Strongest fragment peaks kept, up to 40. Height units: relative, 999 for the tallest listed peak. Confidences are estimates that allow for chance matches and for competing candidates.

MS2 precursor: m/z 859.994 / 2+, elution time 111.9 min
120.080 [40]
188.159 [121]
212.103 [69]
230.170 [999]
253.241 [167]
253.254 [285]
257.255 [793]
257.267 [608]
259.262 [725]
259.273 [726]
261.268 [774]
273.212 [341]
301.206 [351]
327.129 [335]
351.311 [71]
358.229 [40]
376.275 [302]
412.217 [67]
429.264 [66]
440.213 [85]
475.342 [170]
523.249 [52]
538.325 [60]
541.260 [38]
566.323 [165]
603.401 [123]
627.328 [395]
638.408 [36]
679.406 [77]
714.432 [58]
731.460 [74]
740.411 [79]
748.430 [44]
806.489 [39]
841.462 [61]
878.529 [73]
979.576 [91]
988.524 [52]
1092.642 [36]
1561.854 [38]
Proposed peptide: [TMT6plex]-APNDITFQQVK[TMT6plex]
ID confidence: secure
Modified residues: a TMT 6/10/11-plex tag on the N-terminus and a TMT 6/10/11-plex tag on K11 | Chemical formula: C72[13C]8H129N17[15N]2O22 | Cleavages seen: 8 of 10 | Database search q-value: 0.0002 | Protein match: CD109 antigen (MGAL_10B063223, A0A8B6BTN2) | Location: 133-143 | Protein's organism: Mytilus galloprovincialis
Assignments:
120.080 imm(F)
230.170 whole tag
273.212 a1
301.206 b1
327.129 PND internal
376.275 y1
440.213 PNDI internal
475.342 y2
538.325 y7-NH3²⁺
541.260 PNDIT internal
603.401 y3
627.328 b4
714.432 y4-NH3
731.460 y4
740.411 b5
841.462 b6
878.529 y5
979.576 y6
988.524 b7

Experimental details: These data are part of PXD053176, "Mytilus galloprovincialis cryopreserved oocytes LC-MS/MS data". The sample derives from Mytilus galloprovincialis. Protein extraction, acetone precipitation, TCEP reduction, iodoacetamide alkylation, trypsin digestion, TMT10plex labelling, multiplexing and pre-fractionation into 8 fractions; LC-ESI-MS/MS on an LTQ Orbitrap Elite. Proteins were cut into peptides with trypsin. Analysis was carried out on LTQ Orbitrap Elite.